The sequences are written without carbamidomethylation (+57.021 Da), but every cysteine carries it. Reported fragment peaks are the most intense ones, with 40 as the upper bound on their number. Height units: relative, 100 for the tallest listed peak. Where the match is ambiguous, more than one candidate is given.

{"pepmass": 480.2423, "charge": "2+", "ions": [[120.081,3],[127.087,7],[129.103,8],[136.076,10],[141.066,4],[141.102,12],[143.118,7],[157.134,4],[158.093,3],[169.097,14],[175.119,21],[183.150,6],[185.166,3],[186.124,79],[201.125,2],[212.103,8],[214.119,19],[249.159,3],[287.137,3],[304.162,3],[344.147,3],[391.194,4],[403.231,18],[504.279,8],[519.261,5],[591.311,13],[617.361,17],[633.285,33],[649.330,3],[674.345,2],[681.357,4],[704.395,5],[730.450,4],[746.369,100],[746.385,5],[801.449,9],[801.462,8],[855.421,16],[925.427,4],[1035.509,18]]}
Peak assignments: 158.093 y1-NH3+, 175.119 y1+, 186.124 a2+, 214.119 b2+, 287.137 y2-NH3+, 304.162 y2+, 344.147 internal LDD, 403.231 y3+, 633.285 y5+, 746.369 y6+
Possible identities:
  NVLDDVER, secure, 99%
Calculated monoisotopic mass: 958.4720 Da
Precursor mass error: -2.0 ppm
Intensity explained: 56%
Cleavages seen: 5 of 7
Order taken from the database: N1-V2

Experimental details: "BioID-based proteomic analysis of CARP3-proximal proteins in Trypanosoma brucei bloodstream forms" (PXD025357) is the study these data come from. The sample under study is from Trypanosoma brucei. Experimental condition: material: cells; time: bloodstream form. Digestion: trypsin. Spectra from Q Exactive. Processing: isotope clusters collapsed and converted to charge 1; other peaks left as measured.